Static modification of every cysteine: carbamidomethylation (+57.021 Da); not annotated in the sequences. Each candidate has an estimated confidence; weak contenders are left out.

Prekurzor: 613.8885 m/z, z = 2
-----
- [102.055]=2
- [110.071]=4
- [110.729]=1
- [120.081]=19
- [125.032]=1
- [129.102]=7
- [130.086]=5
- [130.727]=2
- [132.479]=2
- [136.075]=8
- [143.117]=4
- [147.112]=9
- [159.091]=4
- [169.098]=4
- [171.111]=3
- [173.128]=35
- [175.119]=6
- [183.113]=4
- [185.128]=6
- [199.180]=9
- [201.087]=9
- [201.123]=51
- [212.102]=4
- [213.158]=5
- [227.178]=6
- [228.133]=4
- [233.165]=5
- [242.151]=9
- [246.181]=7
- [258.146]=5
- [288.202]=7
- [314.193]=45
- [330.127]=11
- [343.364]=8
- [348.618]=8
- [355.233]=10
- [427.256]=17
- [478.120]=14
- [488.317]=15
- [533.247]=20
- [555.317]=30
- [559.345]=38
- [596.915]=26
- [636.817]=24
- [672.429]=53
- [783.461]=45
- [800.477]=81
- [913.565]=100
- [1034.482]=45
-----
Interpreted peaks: 147.112 (y_1 +K), 246.181 (y_2 +V), 559.345 (y_5 +AEI), 672.429 (y_6 +L), 800.477 (y_7 +Q), 913.565 (y_8 +L), 201.123 (b_2 +SL), 129.102 (y_1-H2O), 130.086 (y_1-NH3), 783.461 (y_7-NH3), 183.113 (b_2-H2O), 173.128 (a_2), 185.128 (int(LA)), 201.087 (int(AE)), 213.158 (int(IV)), 242.151 (int(LQ)), 355.233 (int(LLQ)), 427.256 (int(LAEI)), 102.055 (immonium E)
Sequence: SLLLQLAEIVK, near certain
Chemical formula: C57H103N13O16
Error: -1.7 ppm
Explained intensity: 59%
Backbone bonds with an ion: 7 of 10
Protein: Aminotransferase class I/classII large domain-containing protein (PPAR00522_LOCUS736, A0A7S0UML8)
Position in protein: 230-240
Precursor neutral mass: 1225.762 Da
Order not shown by the fragments: S1-L2, A7-I9

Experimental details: The biological material was derived from Polytomella sp. SAG 198.80. The sample: strain: SAG 198.80; material: cells; medium: HBP medium with butyrate (1 gC/L); time: exponential growth phase. Peptides were generated by digestion with trypsin. Data were collected on Q Exactive HF.